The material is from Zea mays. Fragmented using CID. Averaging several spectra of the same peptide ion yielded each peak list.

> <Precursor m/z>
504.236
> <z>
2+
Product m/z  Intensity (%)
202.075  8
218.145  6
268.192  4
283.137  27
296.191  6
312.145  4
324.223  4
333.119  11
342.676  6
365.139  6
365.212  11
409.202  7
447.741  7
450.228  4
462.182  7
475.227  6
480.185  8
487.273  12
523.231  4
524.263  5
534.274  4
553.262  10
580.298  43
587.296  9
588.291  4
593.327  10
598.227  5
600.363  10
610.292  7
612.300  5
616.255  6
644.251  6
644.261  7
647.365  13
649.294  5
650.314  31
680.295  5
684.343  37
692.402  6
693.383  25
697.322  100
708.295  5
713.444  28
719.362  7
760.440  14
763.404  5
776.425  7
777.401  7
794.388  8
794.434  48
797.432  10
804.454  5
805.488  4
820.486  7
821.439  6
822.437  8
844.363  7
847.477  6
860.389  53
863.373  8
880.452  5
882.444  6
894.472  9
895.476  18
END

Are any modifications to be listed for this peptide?
The answer is no.

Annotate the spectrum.
218.145,y2 +AK
365.212,y3 +F
610.292,y5 +NM
697.322,y6 +S
860.389,y7 +Y
680.295,y6-17
283.137,a2
333.119,int. SNM
365.139,int. YSN
480.185,int. SNMF

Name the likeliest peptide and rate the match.
#1 FYSNMFAK (prob. 0.99)

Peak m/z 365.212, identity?
The signal at m/z 365.212 corresponds to y3, namely the last 3 residues (FAK), charge 1+.